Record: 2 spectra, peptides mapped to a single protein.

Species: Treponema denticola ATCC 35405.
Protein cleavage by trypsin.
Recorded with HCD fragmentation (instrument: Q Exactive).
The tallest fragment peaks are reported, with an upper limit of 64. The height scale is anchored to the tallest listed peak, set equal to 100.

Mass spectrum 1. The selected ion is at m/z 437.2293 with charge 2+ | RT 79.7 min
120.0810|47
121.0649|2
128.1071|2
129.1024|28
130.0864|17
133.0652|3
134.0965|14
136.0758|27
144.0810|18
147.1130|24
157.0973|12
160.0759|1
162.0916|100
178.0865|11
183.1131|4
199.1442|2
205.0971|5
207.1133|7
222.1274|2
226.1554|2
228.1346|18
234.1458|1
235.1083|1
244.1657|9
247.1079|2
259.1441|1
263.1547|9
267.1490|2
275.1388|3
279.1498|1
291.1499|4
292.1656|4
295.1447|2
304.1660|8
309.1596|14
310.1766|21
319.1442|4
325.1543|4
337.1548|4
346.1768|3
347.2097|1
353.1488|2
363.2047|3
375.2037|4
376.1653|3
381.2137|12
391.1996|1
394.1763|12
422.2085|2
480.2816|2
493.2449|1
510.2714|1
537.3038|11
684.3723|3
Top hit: (ac)-FFGVAYK
Chance of being right: 90%
Runners-up: none in contention
Peak annotations: 120.0810 imm F | 129.1024 y1-H2O | 130.0864 y1-NH3 | 136.0758 imm Y | 147.1130 y1 | 157.0973 internal GV | 162.0916 a1 | 205.0971 internal FG | 207.1133 internal AY-CO | 228.1346 internal GVA | 235.1083 internal AY | 292.1656 y2-H2O | 304.1660 internal FGV | 309.1596 a2 | 310.1766 y2 | 319.1442 b2-H2O | 337.1548 b2 | 363.2047 y3-H2O | 375.2037 internal FGVA | 376.1653 b3-H2O | 381.2137 y3 | 391.1996 internal GVAY | 394.1763 b3 | 480.2816 y4 | 493.2449 b4 | 537.3038 y5 | 684.3723 y6

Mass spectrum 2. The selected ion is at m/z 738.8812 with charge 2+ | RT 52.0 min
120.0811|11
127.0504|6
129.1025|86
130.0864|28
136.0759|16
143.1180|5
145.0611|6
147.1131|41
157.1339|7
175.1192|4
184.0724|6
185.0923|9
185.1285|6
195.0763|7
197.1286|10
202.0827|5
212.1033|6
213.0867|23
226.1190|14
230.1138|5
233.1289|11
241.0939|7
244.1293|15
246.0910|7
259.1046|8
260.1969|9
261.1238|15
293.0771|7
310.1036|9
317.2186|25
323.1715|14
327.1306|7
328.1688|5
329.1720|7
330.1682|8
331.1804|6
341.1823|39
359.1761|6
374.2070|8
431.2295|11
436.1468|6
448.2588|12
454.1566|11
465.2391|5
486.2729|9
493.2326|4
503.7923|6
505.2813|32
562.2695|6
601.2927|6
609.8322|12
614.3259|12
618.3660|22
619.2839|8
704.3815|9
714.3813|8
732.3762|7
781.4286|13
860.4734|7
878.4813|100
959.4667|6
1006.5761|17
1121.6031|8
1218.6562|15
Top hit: GSNPDKPYLGMGLK
Chance of being right: 99%
Runners-up: none in contention
Peak annotations: 127.0504 b2-H2O | 129.1025 y1-H2O | 130.0864 y1-NH3 | 136.0759 imm Y | 145.0611 b2 | 147.1131 y1 | 184.0724 internal SN-H2O | 185.0923 internal PD-CO | 202.0827 internal SN | 212.1033 internal NP | 213.0867 internal PD | 233.1289 internal PY-CO | 241.0939 b3-H2O | 244.1293 internal DK | 246.0910 internal GMG | 259.1046 b3 | 260.1969 y2 | 261.1238 internal PY | 317.2186 y3 | 327.1306 internal NPD | 341.1823 internal PDK | 359.1761 internal LGMG | 374.2070 internal PYL | 431.2295 y4-NH3 | 448.2588 y4 | 454.1566 b5-NH3 | 503.7923 y9^2 | 505.2813 y5 | 562.2695 internal PYLGM | 609.8322 y11^2 | 618.3660 y6 | 714.3813 internal PDKPYL | 781.4286 y7 | 878.4813 y8 | 1006.5761 y9 | 1121.6031 y10 | 1218.6562 y11

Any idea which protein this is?
Major outer sheath protein (TDE_0405, F7IWF6).

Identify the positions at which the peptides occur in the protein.
GSNPDKPYLGMGLK (318-331), FFGVAYK (483-489).

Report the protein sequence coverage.
Sequence coverage: 21/543 residues, 4%.